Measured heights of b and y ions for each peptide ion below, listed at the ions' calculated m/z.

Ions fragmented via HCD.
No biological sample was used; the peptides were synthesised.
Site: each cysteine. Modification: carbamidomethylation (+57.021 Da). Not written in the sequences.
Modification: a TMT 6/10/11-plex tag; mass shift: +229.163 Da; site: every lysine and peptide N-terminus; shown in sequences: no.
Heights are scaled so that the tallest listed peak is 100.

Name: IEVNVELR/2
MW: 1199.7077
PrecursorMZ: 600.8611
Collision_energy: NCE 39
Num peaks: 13
175.12 83 y1
288.20 100 y2
343.25 26 b1
417.25 4 y3
472.30 37 b2
516.31 4 y4
571.37 19 b3
630.36 6 y5
685.41 56 b4
729.43 14 y6
784.48 31 b5
858.47 23 y7
913.52 40 b6

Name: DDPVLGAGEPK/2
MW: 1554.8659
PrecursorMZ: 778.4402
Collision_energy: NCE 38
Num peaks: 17
345.20 22 b1
376.28 7 y1
460.22 100 b2
473.33 75 y2
557.28 7 b3
602.37 2 y3
656.35 12 b4
659.39 7 y4
730.43 4 y5
769.43 8 b5
787.45 10 y6
826.45 3 b6
897.49 3 b7
900.54 5 y7
954.51 2 b8
1083.55 4 b9
1096.66 7 y9

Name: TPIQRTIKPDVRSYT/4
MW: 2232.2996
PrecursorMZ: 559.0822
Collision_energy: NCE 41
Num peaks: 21
120.07 6 y1
283.13 3 y2
331.22 44 b1
413.26 9 b5²⁺
419.21 1 y7²⁺
428.27 2 b2
463.78 2 b6²⁺
466.31 11 b8³⁺
520.33 2 b7²⁺
537.00 100 b10³⁺
541.35 21 b3
570.02 6 b11³⁺
597.84 5 y8²⁺
625.33 52 y5
635.04 9 y14³⁺
654.38 8 y9²⁺
669.41 5 b4
704.90 7 y10²⁺
705.42 6 b14³⁺
837.41 6 y7
952.05 2 y14²⁺

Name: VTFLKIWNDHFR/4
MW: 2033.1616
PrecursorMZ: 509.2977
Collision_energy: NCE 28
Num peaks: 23
175.12 2 y1
230.13 10 y3²⁺
287.64 4 y4²⁺
322.19 6 y2
329.24 1 b1
344.66 4 y5²⁺
430.29 4 b2
437.70 10 y6²⁺
459.25 11 y3
494.24 5 y7²⁺
524.35 100 b5²⁺
571.67 3 b10³⁺
574.27 11 y4
577.35 16 b3
580.89 72 b6²⁺
672.87 8 y8²⁺
673.93 4 b7²⁺
688.32 28 y5
729.41 1 y9²⁺
730.96 3 b8²⁺
788.47 6 b9²⁺
874.40 11 y6
987.48 2 y7

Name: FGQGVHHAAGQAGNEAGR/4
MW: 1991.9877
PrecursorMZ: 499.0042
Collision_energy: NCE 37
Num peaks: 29
175.12 18 y1
232.14 38 y2
303.18 67 y3
331.51 5 b7³⁺
337.66 2 y7²⁺
355.19 10 b8³⁺
377.24 5 b1
378.87 6 b9³⁺
397.88 13 b10³⁺
428.24 30 b6²⁺
432.22 41 y4
434.26 7 b2
440.57 13 b11³⁺
464.24 3 b12³⁺
496.77 95 b7²⁺
532.29 100 b8²⁺
546.26 39 y5
562.32 7 b3
567.80 56 b9²⁺
596.31 77 b10²⁺
603.28 70 y6
619.34 24 b4
660.34 59 b11²⁺
674.32 33 y7
695.86 7 b12²⁺
718.41 31 b5
724.37 11 b13²⁺
781.39 4 b14²⁺
855.47 53 b6

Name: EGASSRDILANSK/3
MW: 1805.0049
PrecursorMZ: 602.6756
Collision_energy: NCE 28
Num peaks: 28
359.21 29 b1
376.28 57 y1
409.22 23 b6²⁺
416.23 9 b2
463.31 43 y2
466.74 100 b7²⁺
487.27 20 b3
523.28 14 b8²⁺
573.35 6 y8²⁺
574.30 23 b4
577.35 63 y3
579.82 17 b9²⁺
615.34 17 b10²⁺
648.39 94 y4
660.38 6 y10²⁺
661.34 17 b5
672.36 20 b11²⁺
695.90 6 y11²⁺
715.88 14 b12²⁺
724.41 77 y12²⁺
761.47 43 y5
817.44 46 b6
874.56 29 y6
932.46 9 b7
989.58 17 y7
1045.55 6 b8
1158.63 6 b9
1343.71 3 b11